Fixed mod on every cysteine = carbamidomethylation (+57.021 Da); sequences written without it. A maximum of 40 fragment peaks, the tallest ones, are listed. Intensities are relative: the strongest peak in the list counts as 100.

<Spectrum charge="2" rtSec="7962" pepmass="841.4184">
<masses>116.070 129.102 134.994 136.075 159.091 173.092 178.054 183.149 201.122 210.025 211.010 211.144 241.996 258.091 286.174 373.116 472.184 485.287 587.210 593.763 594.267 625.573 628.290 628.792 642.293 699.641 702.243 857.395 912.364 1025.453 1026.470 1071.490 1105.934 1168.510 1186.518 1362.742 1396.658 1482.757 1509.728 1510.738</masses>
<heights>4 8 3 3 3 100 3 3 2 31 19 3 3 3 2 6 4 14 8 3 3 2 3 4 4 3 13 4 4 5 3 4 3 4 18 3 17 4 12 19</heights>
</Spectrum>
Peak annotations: y_2 (173.09); b_13 isotope (1510.74); b_10 (1186.52); b_12 (1396.66); b_4 (485.29); int(PCDVDD) (702.24); b_13 (1509.73); int(PCDVD) (587.21); int(PCD) (373.12); b_11^2 (642.29); b_7 (857.40); b_10-18 (1168.51); int(PCDV) (472.18); b_9 (1071.49); int(PL) (211.14); int(PL-28) (183.15); imm(W) (159.09); int(PC) (258.09); b_10^2 isotope (594.27); b_10^2 (593.76); y_3 (286.17)
Proposed peptides:
* KLGWPCDVDDPLIPG, near certain
Theoretical neutral mass: 1680.8181 Da | Precursor error: +2.4 ppm | Bonds covered: 7 of 14 | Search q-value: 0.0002 | Measured neutral mass: 1680.822 Da | Stretches of unproven order: K1-W4, P5-D7, V8-D9, P14-G15

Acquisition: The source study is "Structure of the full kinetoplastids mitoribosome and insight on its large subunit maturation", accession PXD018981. The study's record names Leishmania tarentolae and Trypanosoma cruzi cruzi. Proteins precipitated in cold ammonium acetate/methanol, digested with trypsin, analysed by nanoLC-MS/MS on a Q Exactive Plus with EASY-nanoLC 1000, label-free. Digestion: trypsin.